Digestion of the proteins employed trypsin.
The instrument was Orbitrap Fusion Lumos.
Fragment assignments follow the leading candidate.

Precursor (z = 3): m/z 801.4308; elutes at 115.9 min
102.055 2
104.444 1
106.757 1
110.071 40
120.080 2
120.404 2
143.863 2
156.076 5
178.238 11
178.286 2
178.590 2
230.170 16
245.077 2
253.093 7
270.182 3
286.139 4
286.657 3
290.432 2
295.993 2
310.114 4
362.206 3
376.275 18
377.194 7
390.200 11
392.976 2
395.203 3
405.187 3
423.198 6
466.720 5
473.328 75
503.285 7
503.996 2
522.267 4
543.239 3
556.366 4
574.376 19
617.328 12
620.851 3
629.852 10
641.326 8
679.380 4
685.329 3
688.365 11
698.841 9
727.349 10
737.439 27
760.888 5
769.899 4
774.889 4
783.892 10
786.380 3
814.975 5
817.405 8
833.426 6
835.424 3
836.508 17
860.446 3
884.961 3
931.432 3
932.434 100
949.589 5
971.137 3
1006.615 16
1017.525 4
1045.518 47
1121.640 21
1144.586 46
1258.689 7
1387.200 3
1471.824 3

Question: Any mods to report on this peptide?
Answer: Yes, this peptide carries a TMT 6/10/11-plex tag on the N-terminus, carbamidomethylation on C1, deamidation on N10 and a TMT 6/10/11-plex tag on K17.

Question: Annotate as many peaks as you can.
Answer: {"102.055": "immonium E", "110.071": "immonium H", "230.170": "tag ion", "245.077": "ED internal", "253.093": "HN(+0.98) internal", "270.182": "GIV internal", "286.139": "N(+0.98)GI internal", "310.114": "HN(+0.98)G internal", "362.206": "a1", "376.275": "y1", "390.200": "b1", "423.198": "HN(+0.98)GI internal", "473.328": "y2", "503.285": "b2", "556.366": "y3-18", "574.376": "y3", "617.328": "b3", "620.851": "y9-18^2", "629.852": "y9^2", "641.326": "b9^2", "688.365": "b4", "698.841": "b10^2", "727.349": "b11^2", "737.439": "y4", "774.889": "b12-18^2", "783.892": "b12^2", "817.405": "b5", "833.426": "b13^2", "836.508": "y5", "884.961": "y14-17^2", "932.434": "b6", "949.589": "y6", "1006.615": "y7", "1017.525": "a7", "1045.518": "b7", "1121.640": "y8", "1144.586": "b8", "1258.689": "y9"}

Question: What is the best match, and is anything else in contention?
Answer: (+229.16)-C(+57.02)INAEDIVHN(+0.98)GIVYTPK(+229.16)
Estimated confidence: confident, 99%

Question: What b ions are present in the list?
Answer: b1, b2, b3, b4, b5, b6, b7, b8, b9, b10, b11, b12 and b13.

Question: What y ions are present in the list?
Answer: y1, y2, y3, y4, y5, y6, y7, y8 and y9.

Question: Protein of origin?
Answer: Pregnancy zone protein-like (PZP, A0ABI7YCX2), residues 641 to 657.

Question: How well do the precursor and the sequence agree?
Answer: Computed m/z 801.4312, giving -0.5 ppm error.